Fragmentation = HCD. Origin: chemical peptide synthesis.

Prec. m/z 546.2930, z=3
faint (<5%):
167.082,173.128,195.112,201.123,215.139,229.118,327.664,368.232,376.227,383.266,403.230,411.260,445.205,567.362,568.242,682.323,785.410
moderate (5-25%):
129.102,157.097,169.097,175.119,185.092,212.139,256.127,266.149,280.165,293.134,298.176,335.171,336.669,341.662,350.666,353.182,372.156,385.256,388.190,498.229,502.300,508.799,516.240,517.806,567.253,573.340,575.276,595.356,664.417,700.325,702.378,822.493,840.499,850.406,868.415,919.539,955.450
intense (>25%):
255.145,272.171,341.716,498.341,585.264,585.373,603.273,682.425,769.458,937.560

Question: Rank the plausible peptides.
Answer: KGSDGASPPASPSIIPR
Estimated probability: 0.99
Other candidates: none found

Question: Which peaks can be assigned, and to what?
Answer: 175.12 -> y1; 272.17 -> y2; 385.26 -> y3; 498.34 -> y4; 585.37 -> y5; 682.43 -> y6; 341.72 -> y6^2+; 769.46 -> y7; 840.50 -> y8; 937.56 -> y9; 517.81 -> y10^2+; 388.19 -> b4; 445.21 -> b5; 516.24 -> b6; 603.27 -> b7; 700.33 -> b8; 350.67 -> b8^2+; 868.42 -> b10; 955.45 -> b11; 368.23 -> y3-NH3; 567.36 -> y5-H2O; 664.42 -> y6-H2O; 376.23 -> y7-H2O^2+; 822.49 -> y8-H2O; 919.54 -> y9-H2O; 508.80 -> y10-H2O^2+; 169.10 -> b2-NH3; 255.15 -> b3-H2O; 256.13 -> b3-NH3; 498.23 -> b6-H2O; 585.26 -> b7-H2O; 293.13 -> b7-H2O^2+; 682.32 -> b8-H2O; 341.66 -> b8-H2O^2+; 850.41 -> b10-H2O; 575.28 -> a7; 157.10 -> internal-SP-CO; 167.08 -> internal-SP-H2O; 173.13 -> internal-SI-CO; 185.09 -> internal-SP; 195.11 -> internal-PP; 201.12 -> internal-SI; 266.15 -> internal-PPA; 280.17 -> internal-PSI-H2O; 298.18 -> internal-PSI; 353.18 -> internal-ASPP; 411.26 -> internal-PSII

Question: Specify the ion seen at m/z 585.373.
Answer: Ion y5 is the peak at m/z 585.373: the last 5 residues (SIIPR), charge 1+.